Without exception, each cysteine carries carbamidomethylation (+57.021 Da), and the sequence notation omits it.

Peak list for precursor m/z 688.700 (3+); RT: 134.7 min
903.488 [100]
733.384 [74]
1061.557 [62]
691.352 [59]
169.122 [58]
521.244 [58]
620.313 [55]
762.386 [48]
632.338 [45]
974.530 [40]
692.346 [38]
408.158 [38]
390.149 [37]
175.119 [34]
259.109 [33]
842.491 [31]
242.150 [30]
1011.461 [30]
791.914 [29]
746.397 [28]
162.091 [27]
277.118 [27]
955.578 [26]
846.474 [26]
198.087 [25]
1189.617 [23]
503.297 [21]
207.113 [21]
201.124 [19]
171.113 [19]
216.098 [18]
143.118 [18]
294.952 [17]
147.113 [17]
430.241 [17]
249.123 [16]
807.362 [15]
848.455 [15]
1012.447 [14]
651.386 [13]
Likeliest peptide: [+42.0106]-FSMLVAAIQSAGLTETLNR
Probability: 0.90
Not ruled out: -
Chemical formula: C90H150N24O29S
Monoisotopic mass: 2063.0721 Da
Backbone bonds with an ion: 15 of 18
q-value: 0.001
Protein: Transforming growth factor-beta-induced protein ig-h3 (TGFBI, Q15582)
Location: 515-533
Species: Homo sapiens
Labelled peaks: 143.12 (internal-VA-CO); 162.09 (a1+); 171.11 (internal-VA); 175.12 (y1+); 198.09 (internal-QS-H2O); 216.10 (internal-QS); 242.15 (internal-IQ); 249.12 (a2+); 259.11 (b2-H2O+); 277.12 (b2+); 390.15 (b3-H2O+); 408.16 (b3+); 503.30 (y4+); 521.24 (b4+); 620.31 (b5+); 632.34 (y5+); 691.35 (b6+); 733.38 (y6+); 762.39 (b7+); 846.47 (y7+); 903.49 (y8+); 974.53 (y9+); 1061.56 (y10+); 1189.62 (y11+)

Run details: This one is from Homo sapiens. Cleavage enzyme: trypsin. The spectra come from Q Exactive Plus, and fragmentation was by HCD.